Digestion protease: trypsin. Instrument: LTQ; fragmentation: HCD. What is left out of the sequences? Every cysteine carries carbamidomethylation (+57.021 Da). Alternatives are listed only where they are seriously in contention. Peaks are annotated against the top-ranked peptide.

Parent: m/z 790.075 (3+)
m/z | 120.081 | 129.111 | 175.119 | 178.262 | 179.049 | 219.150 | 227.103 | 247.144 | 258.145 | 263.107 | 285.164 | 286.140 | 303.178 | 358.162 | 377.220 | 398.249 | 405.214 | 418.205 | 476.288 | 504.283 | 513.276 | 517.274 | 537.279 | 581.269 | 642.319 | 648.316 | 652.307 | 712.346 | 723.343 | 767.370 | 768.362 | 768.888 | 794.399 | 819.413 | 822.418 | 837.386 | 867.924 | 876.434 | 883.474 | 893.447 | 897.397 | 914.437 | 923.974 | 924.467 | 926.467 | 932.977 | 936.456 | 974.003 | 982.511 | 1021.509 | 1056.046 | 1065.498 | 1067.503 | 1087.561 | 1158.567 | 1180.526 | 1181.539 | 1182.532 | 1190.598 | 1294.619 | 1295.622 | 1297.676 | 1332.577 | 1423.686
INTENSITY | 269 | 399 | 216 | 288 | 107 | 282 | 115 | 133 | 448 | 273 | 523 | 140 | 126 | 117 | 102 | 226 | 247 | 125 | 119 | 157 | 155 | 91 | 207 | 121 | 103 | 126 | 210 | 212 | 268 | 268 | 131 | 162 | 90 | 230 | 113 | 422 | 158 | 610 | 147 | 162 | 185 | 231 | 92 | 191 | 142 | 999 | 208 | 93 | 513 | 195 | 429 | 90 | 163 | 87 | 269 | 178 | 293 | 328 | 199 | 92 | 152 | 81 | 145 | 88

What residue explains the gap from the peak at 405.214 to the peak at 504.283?
Gap: 99.069 | Match: valine (V) | Residue mass: 99.068

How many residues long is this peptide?
23 residues.

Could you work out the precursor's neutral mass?
(m/z − 1.00728) × 3 = 2367.203 Da.

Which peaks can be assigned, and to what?
175.119: y1 +R | 537.279: y5 | 652.307: y6 +D | 723.343: y7 +A | 822.418: y8 +V | 893.447: y9 +A | 1021.509: y10 +Q | 1158.567: y11 +H | 1295.622: y12 +H | 648.316: y12²⁺ | 1423.686: y14 +GA | 712.346: y14²⁺ | 768.888: y15²⁺ +L | 819.413: y16²⁺ +T | 876.434: y17²⁺ +N | 932.977: y18²⁺ +L | 982.511: y19²⁺ +V | 1056.046: y20²⁺ +F | 258.145: b3 +SGI | 405.214: b4 +F | 504.283: b5 +V | 867.924: y17-NH3²⁺ | 923.974: y18-H2O²⁺ | 924.467: y18-NH3²⁺ | 974.003: y19-NH3²⁺ | 377.220: a4 | 476.288: a5 | 219.150: FV-CO internal | 247.144: FV internal | 286.140: VAD internal | 120.081: immonium F

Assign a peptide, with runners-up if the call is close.
SGIFVLNTLGAHHQAVADAFSGR
Est. probability: 99%

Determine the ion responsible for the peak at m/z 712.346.
The peak at m/z 712.346 is the ion y14²⁺, which here means the last 14 residues (GAHHQAVADAFSGR), charge 2+.

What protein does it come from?
Probable 4-hydroxyphenylacetate 3-monooxygenase small chain protein (RHE_CH02268, Q2K7Y8), residues 98 to 120.

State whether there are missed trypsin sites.
None were missed.